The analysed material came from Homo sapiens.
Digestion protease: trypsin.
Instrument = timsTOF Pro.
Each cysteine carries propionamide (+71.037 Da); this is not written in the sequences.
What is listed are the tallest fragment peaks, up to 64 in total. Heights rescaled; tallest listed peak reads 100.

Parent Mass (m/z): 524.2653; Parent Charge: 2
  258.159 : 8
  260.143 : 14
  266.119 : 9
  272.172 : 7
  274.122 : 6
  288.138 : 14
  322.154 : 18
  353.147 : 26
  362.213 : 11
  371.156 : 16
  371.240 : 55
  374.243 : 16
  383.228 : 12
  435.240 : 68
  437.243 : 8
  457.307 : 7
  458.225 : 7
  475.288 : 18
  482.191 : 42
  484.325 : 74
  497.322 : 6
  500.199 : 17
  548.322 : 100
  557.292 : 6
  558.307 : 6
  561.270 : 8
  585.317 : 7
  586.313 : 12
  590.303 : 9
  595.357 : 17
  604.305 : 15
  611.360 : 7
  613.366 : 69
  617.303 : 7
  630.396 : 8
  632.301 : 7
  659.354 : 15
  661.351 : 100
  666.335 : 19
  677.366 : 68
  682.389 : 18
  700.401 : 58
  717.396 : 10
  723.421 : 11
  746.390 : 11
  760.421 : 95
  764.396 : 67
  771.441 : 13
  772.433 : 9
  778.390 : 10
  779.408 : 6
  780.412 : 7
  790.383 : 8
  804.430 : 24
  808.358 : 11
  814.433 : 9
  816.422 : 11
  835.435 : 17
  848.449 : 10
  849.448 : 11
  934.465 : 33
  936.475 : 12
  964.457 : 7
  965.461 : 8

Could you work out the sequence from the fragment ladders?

With m/z 524.2653 and charge 2+, the precursor has a neutral mass of 1046.516 Da.

y series, C-terminal end first, starting from the mass of water plus a proton (19.018):
y2 322.154: +303.136 = possibly M(+15.99) + R (order not shown)
y3 435.240: +113.086 = L/I
y4 548.322: +113.082 = L/I
y5 677.366: +129.044 = E
y6 764.396: +87.030 = S
y7 835.435: +71.039 = A
y8 936.475: +101.040 = T
From the last y ion to the intact peptide (MH+): 111.05 = an unresolved gap

b-ion ladder, read starting at the N-terminus, from a single proton (1.007):
b(n) 371.156: +370.149 = an unresolved gap
b(n) 500.199: +129.043 = E

The steps fix {111.05}TASELL{303.136}, where a mass stands for residues that they leave open. I and L are not distinguished.

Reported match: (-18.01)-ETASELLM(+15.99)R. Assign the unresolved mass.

111.05 = (-18.01)-E (calculated 111.032)
303.136 = M(+15.99)R (calculated 303.137)
The peptide's calculated mass is 1046.507 Da.

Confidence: 90%
Labelled peaks: y2 at 322.154 | b4-H2O at 353.147 | b4 at 371.156 | y3-CH4SO at 371.240 | y3 at 435.240 | b5-H2O at 482.191 | y4-CH4SO at 484.325 | b5 at 500.199 | y4 at 548.322 | y5-CH4SO at 613.366 | y5-H2O at 659.354 | y5 at 677.366 | y6-CH4SO at 700.401 | y6-H2O at 746.390 | y6 at 764.396 | y7-CH4SO at 771.441 | y7 at 835.435 | y8 at 936.475